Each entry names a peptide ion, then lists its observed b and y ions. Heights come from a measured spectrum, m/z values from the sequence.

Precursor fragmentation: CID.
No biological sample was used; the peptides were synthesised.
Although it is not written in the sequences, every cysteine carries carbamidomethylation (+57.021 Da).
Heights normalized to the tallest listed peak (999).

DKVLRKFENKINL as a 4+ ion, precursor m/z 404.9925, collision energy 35
458.614;999 y11^3
387.896;127 y9^3
686.409;117 b11^2
487.324;113 y4
629.867;99 b10^2
132.102;85 y1
339.534;76 b8^3
420.247;71 b10^3
565.819;58 b9^2
508.798;51 b8^2
687.417;44 y11^2
581.341;44 y9^2
601.367;40 y5
425.591;39 y10^3
244.129;36 b2
244.166;36 y4^2
370.742;29 b6^2
246.145;28 y2
612.383;28 b5
456.282;27 b4
343.198;26 b3
228.644;23 b4^2
359.229;17 y3
637.883;13 y10^2
296.520;8 b7^3
247.497;8 b6^3
439.243;7 y7^2
301.187;6 y5^2
740.478;5 b6
730.409;3 y6
204.799;2 b5^3
1016.589;2 b8
887.546;1 b7
751.464;1 y12^2
877.478;1 y7
1005.573;1 y8
1130.632;1 b9

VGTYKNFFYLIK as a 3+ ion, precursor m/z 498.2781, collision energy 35
536.344;999 y4
536.813;999 y8^2
697.379;661 y11^2
668.869;568 y10^2
683.413;377 y5
618.345;204 y9^2
373.281;184 y3
342.210;127 y5^2
415.744;90 y6^2
479.245;83 b8^2
810.414;70 b7
260.197;65 y2
472.766;65 y7^2
405.711;61 b7^2
157.097;58 b2
268.676;56 y4^2
830.481;56 y6
663.346;35 b6
549.303;33 b5
617.319;30 b10^2
258.145;27 b3
147.113;27 y1
673.861;27 b11^2
421.208;23 b4
944.524;20 y7
560.777;20 b9^2
957.483;19 b8
332.177;7 b6^2
187.144;7 y3^2
275.155;6 b5^2
1120.546;6 b9
1233.630;5 b10
1072.619;3 y8
1235.682;1 y9

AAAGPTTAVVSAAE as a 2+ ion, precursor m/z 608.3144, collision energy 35
839.462;999 b10
377.167;558 y4
740.394;398 b9
1068.568;363 b13
476.235;358 y5
575.304;286 y6
997.531;280 b12
641.325;224 b8
219.098;188 y2
646.341;185 y7
570.288;177 b7
926.494;148 b11
1002.510;58 y11
747.388;55 y8
469.241;46 b6
290.135;44 y3
945.489;25 y10
271.140;14 b4
368.193;10 b5
214.119;9 b3
848.436;7 y9
1073.547;2 y12

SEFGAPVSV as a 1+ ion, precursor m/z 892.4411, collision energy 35
401.239;999 y4
688.330;493 b7
676.366;337 y7
775.362;249 b8
492.209;75 b5
472.277;74 y5
529.298;50 y6
589.262;31 b6
421.172;6 b4
304.187;6 y3
364.150;6 b3
805.409;2 y8

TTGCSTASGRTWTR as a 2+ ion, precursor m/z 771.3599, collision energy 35
563.294;999 y4
670.312;849 y12^2
1367.601;791 b13
979.426;664 b10
679.272;594 b7
641.802;380 y11^2
462.246;359 y3
1266.553;358 b12
720.836;343 y13^2
1080.474;287 b11
719.395;232 y5
561.786;232 y10^2
863.448;219 y7
1339.617;218 y12
518.270;197 y9^2
467.746;156 y8^2
1122.565;116 y10
608.234;115 b6
420.155;104 b4
934.485;102 y8
276.167;93 y2
684.304;81 b13^2
507.187;80 b5
540.741;65 b11^2
1282.596;63 y11
1035.533;55 y9
432.228;50 y7^2
260.124;41 b3
776.416;38 y6
490.217;33 b10^2
766.304;27 b8

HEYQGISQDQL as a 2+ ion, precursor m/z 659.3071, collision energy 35
728.336;999 b6
590.278;741 y5
593.760;236 b10^2
943.427;92 b8
558.231;89 b4
760.384;68 y7
815.368;67 b7
375.187;48 y3
503.246;42 y4
1058.454;40 b9
888.442;32 y8
430.172;30 b3
615.252;26 b5
529.731;22 b9^2
260.160;13 y2
703.362;12 y6
267.109;7 b2
1186.512;6 b10
364.672;3 b6^2
1051.505;3 y9
472.217;3 b8^2
408.188;2 b7^2
308.130;1 b5^2
1180.548;1 y10

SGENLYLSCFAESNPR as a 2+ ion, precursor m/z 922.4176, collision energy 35
1067.458;999 y9
1180.542;687 y10
1343.605;521 y11
980.425;338 y8
602.289;312 y5
777.378;222 b7
473.247;219 y4
673.326;217 y6
820.395;203 y7
1371.589;171 b12
1242.546;154 b11
1572.663;149 b14
664.294;126 b6
1458.621;115 b13
864.410;93 b8
501.230;92 b5
386.215;91 y3
1171.509;73 b10
1024.440;60 b9
1456.689;55 y12
272.172;52 y2
785.870;18 y13^2
388.146;16 b4
850.391;10 y14^2
1570.732;10 y13
672.306;9 y11^2
1669.716;7 b15
534.232;6 y9^2
878.902;4 y15^2
728.848;3 y12^2
274.103;2 b3
590.774;2 y10^2
490.716;1 y8^2

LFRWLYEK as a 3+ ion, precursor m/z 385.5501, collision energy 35
521.279;999 y7^2
447.745;428 y6^2
439.219;175 y3
358.716;67 b5^2
440.247;44 b6^2
261.160;28 b2
603.340;22 b4
302.174;21 b4^2
552.303;16 y4
504.769;13 b7^2
716.424;12 b5
276.155;11 y2
276.655;11 y4^2
147.113;11 y1
220.113;11 y3^2
417.261;7 b3
879.488;4 b6
209.134;3 b3^2
738.382;2 y5
369.695;2 y5^2
1008.530;1 b7
138.581;1 y2^2

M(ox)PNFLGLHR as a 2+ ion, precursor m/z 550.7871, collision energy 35
428.743;999 y7^2
482.283;997 y4
595.367;940 y5
742.436;750 y6
463.731;640 b8^2
856.479;450 y7
506.207;411 b4
789.396;314 b7
926.455;302 b8
312.178;293 y2
619.291;263 b5
477.269;249 y8^2
245.095;237 b2
175.119;214 y1
953.532;213 y8
425.262;182 y3
359.138;158 b3
676.312;149 b6
371.722;39 y6^2
298.187;9 y5^2

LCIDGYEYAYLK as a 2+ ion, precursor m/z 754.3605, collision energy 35
1234.599;999 y10
1121.515;810 y9
1006.488;452 y8
274.122;328 b2
786.403;272 y6
697.818;194 y11^2
657.361;160 y5
502.233;159 b4
949.467;139 y7
423.260;138 y3
722.318;127 b6
387.206;113 b3
494.297;109 y4
1248.524;90 b10
1085.461;83 b9
1361.608;66 b11
1014.424;63 b8
851.360;55 b7
260.197;45 y2
559.254;29 b5
617.803;23 y10^2
1394.630;18 y11
393.705;10 y6^2
561.261;8 y9^2
475.237;7 y7^2

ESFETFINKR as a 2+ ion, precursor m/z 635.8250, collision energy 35
778.457;999 y6
527.788;760 y8^2
677.409;737 y5
571.304;619 y9^2
530.341;534 y4
417.257;469 y3
907.500;385 y7
389.732;248 y6^2
454.253;120 y7^2
1054.568;83 y8
303.214;77 y2
493.193;60 b4
364.150;51 b3
594.241;47 b5
217.082;30 b2
741.309;28 b6
854.393;21 b7
1096.531;17 b9
339.208;12 y5^2
968.436;8 b8
1141.600;4 y9

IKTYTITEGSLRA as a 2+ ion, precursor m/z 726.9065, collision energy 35
1211.627;999 y11
682.383;531 b12^2
1110.579;451 y10
947.516;428 y9
733.384;380 y7
670.364;343 y12^2
846.468;331 y8
503.294;301 y5
632.336;166 y6
242.186;133 b2
950.519;120 b8
504.274;85 b9^2
607.345;70 b5
343.234;67 b3
821.477;59 b7
506.297;55 b4
446.272;49 y4
1007.541;33 b9
359.240;27 y3
1207.657;20 b11
1094.573;19 b10
720.429;19 b6
606.317;14 y11^2
246.156;14 y2
555.793;12 y10^2
604.332;10 b11^2
474.261;7 y9^2
411.242;5 b7^2
367.196;5 y7^2
1339.722;4 y12
1363.758;1 b12

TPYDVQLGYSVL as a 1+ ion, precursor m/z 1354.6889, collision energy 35
1223.594;999 b11
1037.494;701 b9
817.409;329 b7
1124.526;296 b10
704.325;199 b6
779.430;150 y7
576.266;115 b5
874.430;84 b8
993.525;71 y9
477.198;68 b4
481.266;36 y4
1156.589;35 y10
878.498;27 y8
538.287;10 y5
1253.641;8 y11

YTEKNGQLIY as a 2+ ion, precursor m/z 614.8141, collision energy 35
524.277;999 b9^2
467.735;481 b8^2
934.463;446 b8
1047.547;159 b9
964.510;116 y8
821.379;114 b7
522.256;100 b4
295.165;96 y2
835.467;52 y7
533.282;51 y9^2
265.118;46 b2
182.081;44 y1
707.372;30 y6
394.161;30 b3
636.299;27 b5
408.249;25 y3
411.193;19 b7^2
482.759;16 y8^2
693.320;16 b6
1065.557;13 y9
593.329;12 y5
536.308;12 y4
347.164;1 b6^2